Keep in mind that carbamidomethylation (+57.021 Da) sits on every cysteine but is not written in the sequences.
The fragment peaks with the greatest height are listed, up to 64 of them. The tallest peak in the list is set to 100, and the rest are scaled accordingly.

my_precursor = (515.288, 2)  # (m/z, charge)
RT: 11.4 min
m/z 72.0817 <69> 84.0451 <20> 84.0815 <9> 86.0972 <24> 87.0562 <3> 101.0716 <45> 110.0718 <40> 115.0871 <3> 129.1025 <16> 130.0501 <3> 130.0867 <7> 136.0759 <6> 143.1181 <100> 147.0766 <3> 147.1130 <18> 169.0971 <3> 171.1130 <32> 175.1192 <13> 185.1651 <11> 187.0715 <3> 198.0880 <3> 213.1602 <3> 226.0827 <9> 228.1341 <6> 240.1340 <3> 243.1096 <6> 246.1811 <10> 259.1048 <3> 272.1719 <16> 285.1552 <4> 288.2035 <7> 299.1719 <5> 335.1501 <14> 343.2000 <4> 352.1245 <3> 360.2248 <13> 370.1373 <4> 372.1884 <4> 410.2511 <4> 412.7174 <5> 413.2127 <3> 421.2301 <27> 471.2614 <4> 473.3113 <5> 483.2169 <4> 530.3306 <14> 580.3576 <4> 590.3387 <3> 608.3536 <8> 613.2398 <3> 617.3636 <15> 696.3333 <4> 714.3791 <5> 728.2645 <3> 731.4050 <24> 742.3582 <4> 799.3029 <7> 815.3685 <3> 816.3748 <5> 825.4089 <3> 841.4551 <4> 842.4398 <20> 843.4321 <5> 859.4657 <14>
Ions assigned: 72.0817 is immonium V; 84.0451 is immonium Q-NH3; 84.0815 is immonium K-NH3; 86.0972 is immonium L/I; 87.0562 is immonium N; 101.0716 is immonium Q; 129.1025 is y1-H2O+; 130.0867 is y1-NH3+; 143.1181 is a2+; 147.1130 is y1+; 171.1130 is b2+; 228.1341 is int. VQ; 243.1096 is int. QN; 246.1811 is y2+; 259.1048 is int. NSG; 285.1552 is int. GLN; 299.1719 is b3+; 343.2000 is y3-NH3+; 360.2248 is y3+; 372.1884 is int. NSGL; 413.2127 is b4+; 421.2301 is y8-H2O++; 471.2614 is y9-NH3++; 473.3113 is y4+; 483.2169 is b5-NH3+; 530.3306 is y5+; 617.3636 is y6+; 714.3791 is y7-NH3+; 731.4050 is y7+; 841.4551 is y8-H2O+; 842.4398 is y8-NH3+; 859.4657 is y8+
Peptide matches:
* AVQNSGLNVK	99%
Modified residues: none | Molecular formula: C43H76N14O15 | Monoisotopic mass: 1028.5615 Da | Intensity explained: 72% | Backbone bonds with an ion: 8 of 9 | Organism: Myxococcus xanthus

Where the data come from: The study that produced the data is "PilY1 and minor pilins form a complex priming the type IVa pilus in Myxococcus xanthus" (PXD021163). The analysed material came from Myxococcus xanthus DK 1622. Conditions of this sample: strain: DK1622 derivative. The digestion used trypsin. The instrument in this experiment was Q Exactive.